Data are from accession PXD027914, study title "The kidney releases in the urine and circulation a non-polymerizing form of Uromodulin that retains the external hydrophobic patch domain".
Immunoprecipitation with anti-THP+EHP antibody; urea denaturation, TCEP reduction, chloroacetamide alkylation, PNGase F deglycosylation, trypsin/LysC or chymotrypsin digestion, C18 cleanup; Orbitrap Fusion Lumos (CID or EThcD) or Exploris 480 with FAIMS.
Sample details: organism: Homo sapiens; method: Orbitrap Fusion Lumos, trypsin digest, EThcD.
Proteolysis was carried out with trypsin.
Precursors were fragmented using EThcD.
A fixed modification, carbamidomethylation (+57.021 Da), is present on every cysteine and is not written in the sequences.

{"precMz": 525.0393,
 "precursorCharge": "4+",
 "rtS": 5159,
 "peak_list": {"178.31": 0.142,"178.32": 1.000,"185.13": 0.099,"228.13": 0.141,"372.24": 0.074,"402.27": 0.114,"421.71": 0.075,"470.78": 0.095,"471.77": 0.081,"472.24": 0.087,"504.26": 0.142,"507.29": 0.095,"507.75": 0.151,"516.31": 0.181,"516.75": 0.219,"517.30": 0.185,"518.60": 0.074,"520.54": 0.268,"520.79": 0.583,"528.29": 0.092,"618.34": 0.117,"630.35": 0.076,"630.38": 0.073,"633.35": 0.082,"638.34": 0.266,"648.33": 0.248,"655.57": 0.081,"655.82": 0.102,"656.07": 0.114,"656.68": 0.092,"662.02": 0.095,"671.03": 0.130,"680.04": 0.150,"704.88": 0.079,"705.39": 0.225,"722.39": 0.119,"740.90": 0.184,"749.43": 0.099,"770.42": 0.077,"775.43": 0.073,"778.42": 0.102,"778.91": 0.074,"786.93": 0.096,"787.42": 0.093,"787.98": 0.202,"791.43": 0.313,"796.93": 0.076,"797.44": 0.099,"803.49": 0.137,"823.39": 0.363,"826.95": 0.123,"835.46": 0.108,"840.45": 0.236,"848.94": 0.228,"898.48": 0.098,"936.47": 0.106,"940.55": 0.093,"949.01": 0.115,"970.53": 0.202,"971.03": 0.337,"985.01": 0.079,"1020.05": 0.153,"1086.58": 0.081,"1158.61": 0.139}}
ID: LATVDTAKPEDHAIISIFR, confident, 99%
Theoretical neutral mass: 2096.1266 Da
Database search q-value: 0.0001
Observed mass: 2096.128 Da
Marked peaks:
- b2, 185.13
- c4, 402.27
- z8²⁺, 470.78
- c5, 517.30
- precursor-H2O⁴⁺, 520.54
- precursor-NH3⁴⁺, 520.79
- z9²⁺, 528.29
- c6, 618.34
- y17³⁺, 638.34
- c12²⁺, 648.33
- z18³⁺, 656.68
- y18³⁺, 662.02
- y12-NH3²⁺, 704.88
- z12²⁺, 705.39
- z13²⁺, 740.90
- z14²⁺, 791.43
- c15²⁺, 796.93
- c15²⁺ iso1, 797.44
- z7, 803.49
- c16²⁺, 840.45
- z15²⁺, 848.94
- z16²⁺, 898.48
- z8, 940.55
- z17²⁺, 949.01
- c18²⁺, 970.53
- c18²⁺ iso1, 971.03
- c11, 1158.61